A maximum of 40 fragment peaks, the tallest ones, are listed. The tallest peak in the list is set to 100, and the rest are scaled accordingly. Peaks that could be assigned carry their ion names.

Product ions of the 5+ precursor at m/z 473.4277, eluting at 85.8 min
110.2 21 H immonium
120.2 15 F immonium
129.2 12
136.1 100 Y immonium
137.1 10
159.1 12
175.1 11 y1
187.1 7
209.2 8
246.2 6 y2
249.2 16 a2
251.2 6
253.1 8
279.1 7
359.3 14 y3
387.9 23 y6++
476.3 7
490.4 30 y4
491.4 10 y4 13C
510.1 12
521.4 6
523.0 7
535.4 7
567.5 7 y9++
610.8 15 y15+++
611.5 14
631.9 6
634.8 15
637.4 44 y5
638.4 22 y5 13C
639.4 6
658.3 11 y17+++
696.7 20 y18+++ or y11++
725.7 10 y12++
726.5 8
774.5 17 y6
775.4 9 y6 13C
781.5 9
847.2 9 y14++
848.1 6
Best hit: LYN[Deamidated]AAHDQGMKDMLHFMIAR
Est. probability: 65%
Other candidates: LYNAAHDQ[Deamidated]GMKDMLHFMIAR - 25%
Observed mass: 2362.102 Da

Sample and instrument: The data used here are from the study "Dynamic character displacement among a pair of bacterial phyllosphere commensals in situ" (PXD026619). The study's record names Rhizobium sp. Leaf68 and Sphingomonas sp. Leaf257. Protein cleavage by trypsin. Instrument: Orbitrap Fusion (fragmentation by HCD). Fragment tolerance: 0.5 m/z.